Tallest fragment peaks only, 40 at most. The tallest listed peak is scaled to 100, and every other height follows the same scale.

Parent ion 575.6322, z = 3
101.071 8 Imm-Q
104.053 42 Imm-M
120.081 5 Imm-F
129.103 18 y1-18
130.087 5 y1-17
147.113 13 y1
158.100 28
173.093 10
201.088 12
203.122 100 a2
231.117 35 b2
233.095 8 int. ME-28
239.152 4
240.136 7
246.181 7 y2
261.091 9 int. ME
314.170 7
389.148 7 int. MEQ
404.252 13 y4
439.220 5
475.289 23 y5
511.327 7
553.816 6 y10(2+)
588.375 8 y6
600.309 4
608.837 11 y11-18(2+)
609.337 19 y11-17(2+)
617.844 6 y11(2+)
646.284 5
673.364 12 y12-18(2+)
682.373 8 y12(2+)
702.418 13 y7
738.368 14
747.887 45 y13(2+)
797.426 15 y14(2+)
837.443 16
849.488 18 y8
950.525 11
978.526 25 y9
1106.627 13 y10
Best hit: MVMEQKEFNIAGTVK (very strong)
PTMs: none | Calculated mass: 1723.8637 Da | Intensity explained: 79% | Bond coverage: 13 of 14 | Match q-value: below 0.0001 | Taxon: Nitratidesulfovibrio vulgaris | Precursor neutral mass: 1723.875 Da
Likely co-fragmented peptide: AEIVDAIYEK [z=2] - b2 201.088, b3 314.170, y3 439.220, y6 738.368, y7 837.443, y8 950.525

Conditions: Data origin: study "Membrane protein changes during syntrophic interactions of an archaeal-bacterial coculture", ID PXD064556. The study covers Nitratidesulfovibrio vulgaris str. Hildenborough and Methanococcus maripaludis S2. Recorded for this sample: material: whole cells; medium: CCMA medium, anaerobic, 37 °C; time: stationary phase. Digest: trypsin. Instrument: Orbitrap Exploris 480; fragmentation: HCD.